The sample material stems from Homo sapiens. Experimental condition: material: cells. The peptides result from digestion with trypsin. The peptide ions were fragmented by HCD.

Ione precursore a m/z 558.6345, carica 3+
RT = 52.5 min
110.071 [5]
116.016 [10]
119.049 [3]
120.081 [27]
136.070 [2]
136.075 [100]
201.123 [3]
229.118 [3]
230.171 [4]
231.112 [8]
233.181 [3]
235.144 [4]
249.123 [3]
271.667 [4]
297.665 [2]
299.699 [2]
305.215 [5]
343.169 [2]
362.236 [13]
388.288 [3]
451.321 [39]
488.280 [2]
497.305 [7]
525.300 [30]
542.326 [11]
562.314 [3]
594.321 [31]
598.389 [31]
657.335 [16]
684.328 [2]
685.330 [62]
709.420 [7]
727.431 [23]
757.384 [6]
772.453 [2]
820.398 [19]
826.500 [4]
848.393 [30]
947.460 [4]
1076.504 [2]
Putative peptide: (tmtpro)-GYC(cam)YVEFK(tmtpro) (firm, 99%)
Modified residues: a TMTpro tag on the N-terminus, carbamidomethylation on C3 and a TMTpro tag on K8
Chemical formula: C66[13C]14H118N12[15N]4O20S
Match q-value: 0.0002
Measured neutral mass: 1672.882 Da
Stretches of unproven order: none
Fragment matches:
m/z 120.081: imm. F
m/z 136.075: imm. Y
m/z 201.123: internal-VE-CO
m/z 229.118: internal-VE
m/z 299.699: y2(2+)
m/z 305.215: intact tag
m/z 362.236: b1
m/z 451.321: y1
m/z 497.305: a2
m/z 525.300: b2
m/z 598.389: y2
m/z 657.335: a3
m/z 685.330: b3
m/z 709.420: y3-H2O
m/z 727.431: y3
m/z 820.398: a4
m/z 826.500: y4
m/z 848.393: b4
m/z 947.460: b5
m/z 1076.504: b6